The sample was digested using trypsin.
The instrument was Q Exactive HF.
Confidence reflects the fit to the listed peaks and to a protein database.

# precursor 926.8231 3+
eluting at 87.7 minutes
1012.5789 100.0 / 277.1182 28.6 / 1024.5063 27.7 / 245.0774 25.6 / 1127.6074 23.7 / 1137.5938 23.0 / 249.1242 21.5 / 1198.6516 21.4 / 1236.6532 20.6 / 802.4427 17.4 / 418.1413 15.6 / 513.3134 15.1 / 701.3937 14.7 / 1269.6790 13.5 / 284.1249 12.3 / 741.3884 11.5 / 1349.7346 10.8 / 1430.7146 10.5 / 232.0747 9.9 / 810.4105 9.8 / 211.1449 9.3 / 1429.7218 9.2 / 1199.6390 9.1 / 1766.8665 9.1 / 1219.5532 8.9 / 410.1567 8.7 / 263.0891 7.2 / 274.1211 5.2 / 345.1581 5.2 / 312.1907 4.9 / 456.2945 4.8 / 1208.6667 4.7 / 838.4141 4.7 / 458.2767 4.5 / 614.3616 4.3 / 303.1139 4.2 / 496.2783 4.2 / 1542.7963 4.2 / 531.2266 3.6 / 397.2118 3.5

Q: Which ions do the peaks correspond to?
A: 456.2945 (y4); 513.3134 (y5); 614.3616 (y6); 701.3937 (y7); 802.4427 (y8); 1012.5789 (y10); 1127.6074 (y11); 1198.6516 (y12); 1269.6790 (y13); 1429.7218 (y14); 1542.7963 (y15); 458.2767 (b4); 741.3884 (b7); 1024.5063 (b10); 1137.5938 (b11); 1236.6532 (b12); 1349.7346 (b13); 1766.8665 (b17); 1208.6667 (a12); 211.1449 (int(PL)); 232.0747 (int(C(cam)A)); 274.1211 (int(LC(cam))); 284.1249 (int(PGE)); 303.1139 (int(C(cam)AA)); 312.1907 (int(PLT)); 345.1581 (int(LC(cam)A)); 418.1413 (int(C(cam)AAD)); 496.2783 (int(PADIV)); 1430.7146 (y14 isotope)

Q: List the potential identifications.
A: TSLRPGEPADIVLC(cam)AADPLTSTGPALR (very strong)